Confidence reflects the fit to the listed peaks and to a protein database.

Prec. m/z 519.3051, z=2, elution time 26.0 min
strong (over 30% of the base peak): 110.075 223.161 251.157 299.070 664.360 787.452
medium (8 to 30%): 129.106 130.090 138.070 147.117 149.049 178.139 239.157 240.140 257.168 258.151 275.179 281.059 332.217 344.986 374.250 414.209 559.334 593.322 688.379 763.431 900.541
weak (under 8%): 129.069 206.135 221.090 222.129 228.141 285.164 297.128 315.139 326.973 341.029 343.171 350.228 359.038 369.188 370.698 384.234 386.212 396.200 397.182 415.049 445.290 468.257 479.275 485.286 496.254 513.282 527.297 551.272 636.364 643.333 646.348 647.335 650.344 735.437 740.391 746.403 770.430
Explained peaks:
559.334: y5
688.379: y6 +E
787.452: y7 +V
900.541: y8 +I
770.430: y7-NH3
Hits: {"HIVELAVQ(deam)K": 0.90}
Monoisotopic mass: 1036.5917 Da; Mass error: +3.8 ppm; Taxon: Homo sapiens; Stretches of unproven order: L5-K9

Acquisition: This one is from Homo sapiens. Digest: trypsin. Fragmentation technique: HCD.